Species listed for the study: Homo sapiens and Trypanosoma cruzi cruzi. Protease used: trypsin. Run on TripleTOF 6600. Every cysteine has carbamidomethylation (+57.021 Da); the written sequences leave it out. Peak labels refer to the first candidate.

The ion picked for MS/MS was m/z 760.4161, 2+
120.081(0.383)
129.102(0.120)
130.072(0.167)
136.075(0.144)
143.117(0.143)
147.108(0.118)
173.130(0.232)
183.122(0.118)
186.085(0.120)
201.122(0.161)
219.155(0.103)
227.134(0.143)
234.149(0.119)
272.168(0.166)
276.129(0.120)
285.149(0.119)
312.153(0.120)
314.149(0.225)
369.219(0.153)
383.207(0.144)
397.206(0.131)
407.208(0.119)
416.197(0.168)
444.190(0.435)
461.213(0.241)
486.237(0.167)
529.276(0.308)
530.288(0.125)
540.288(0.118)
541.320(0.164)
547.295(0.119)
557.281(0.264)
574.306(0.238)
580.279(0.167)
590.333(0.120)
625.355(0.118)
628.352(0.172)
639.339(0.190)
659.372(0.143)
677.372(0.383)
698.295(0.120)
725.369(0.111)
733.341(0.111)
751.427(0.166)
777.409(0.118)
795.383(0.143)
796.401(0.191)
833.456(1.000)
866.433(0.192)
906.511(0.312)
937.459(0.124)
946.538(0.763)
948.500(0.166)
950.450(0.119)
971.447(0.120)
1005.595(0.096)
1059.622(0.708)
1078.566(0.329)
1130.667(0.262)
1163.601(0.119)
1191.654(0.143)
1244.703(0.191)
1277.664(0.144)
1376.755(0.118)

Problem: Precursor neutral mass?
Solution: 1518.818 Da, where the mass equals 2 times (m/z − 1.00728).

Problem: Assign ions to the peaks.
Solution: 590.333 y5; 677.372 y6; 833.456 y8; 946.538 y9; 1059.622 y10; 1130.667 y11; 1244.703 y12; 461.213 b5; 574.306 b6; 129.102 y1-18; 444.190 b5-17; 173.130 int(SL-28); 201.122 int(SL); 120.081 immonium F

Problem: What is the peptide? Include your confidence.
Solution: FGANAILGVSLAVCK, confident, 99%

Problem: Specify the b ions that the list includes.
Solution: b5 and b6.

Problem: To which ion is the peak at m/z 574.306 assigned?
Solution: m/z 574.306 represents b6, namely the first 6 residues (FGANAI), charge 1+.